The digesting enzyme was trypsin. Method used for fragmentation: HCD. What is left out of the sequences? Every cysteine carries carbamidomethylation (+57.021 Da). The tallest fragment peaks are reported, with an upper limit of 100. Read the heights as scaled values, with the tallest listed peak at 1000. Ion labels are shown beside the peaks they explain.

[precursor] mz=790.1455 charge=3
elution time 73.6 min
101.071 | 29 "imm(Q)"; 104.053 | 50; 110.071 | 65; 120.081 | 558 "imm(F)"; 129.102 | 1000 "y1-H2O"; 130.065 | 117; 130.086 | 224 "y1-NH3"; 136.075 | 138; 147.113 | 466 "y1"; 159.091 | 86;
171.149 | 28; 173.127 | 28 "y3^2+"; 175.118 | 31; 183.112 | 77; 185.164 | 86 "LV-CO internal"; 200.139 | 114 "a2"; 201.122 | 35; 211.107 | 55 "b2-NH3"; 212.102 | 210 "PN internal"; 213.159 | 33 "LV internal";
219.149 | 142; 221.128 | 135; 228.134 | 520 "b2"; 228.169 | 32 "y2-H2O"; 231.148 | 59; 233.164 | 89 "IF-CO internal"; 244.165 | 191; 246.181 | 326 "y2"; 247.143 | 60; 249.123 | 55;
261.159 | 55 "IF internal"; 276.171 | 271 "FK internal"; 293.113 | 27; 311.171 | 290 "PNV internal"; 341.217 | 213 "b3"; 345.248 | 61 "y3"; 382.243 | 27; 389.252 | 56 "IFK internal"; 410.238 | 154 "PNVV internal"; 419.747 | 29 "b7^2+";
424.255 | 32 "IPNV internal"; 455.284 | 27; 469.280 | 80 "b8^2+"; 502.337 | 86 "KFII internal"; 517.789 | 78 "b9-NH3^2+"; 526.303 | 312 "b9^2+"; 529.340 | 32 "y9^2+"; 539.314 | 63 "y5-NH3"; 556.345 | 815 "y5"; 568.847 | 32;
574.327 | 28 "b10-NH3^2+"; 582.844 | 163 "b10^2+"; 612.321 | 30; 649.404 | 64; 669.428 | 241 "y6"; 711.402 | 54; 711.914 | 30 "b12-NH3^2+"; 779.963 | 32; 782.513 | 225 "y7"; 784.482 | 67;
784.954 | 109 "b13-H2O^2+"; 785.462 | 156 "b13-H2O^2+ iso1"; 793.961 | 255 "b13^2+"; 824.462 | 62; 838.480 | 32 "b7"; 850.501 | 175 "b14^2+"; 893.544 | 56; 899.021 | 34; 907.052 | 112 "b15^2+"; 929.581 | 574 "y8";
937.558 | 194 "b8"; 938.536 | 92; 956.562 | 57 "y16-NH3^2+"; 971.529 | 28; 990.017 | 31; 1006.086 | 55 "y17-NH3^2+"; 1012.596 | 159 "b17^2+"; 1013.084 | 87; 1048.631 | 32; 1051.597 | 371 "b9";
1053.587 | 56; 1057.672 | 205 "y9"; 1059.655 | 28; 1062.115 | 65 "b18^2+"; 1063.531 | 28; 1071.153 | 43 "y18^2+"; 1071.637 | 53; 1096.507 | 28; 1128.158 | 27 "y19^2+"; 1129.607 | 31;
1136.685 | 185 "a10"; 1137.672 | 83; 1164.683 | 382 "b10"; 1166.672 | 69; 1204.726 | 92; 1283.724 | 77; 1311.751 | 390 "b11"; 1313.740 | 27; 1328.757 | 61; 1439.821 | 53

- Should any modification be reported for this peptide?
  No modification to report.

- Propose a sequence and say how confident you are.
  LNLVQRNVNIFKFIIPNVVK
Confidence in the match: very strong, 99%

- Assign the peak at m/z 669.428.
  The signal at m/z 669.428 is annotated y6: the last 6 residues (IPNVVK), charge 1+.

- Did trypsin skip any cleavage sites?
  2, C-terminal to R6 and K12.

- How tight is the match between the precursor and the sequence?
  Calculated m/z: 790.1458; error: -0.3 ppm.

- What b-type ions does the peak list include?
  b2, b3, b7, b8, b9, b10, b11, b13, b14, b15, b17 and b18.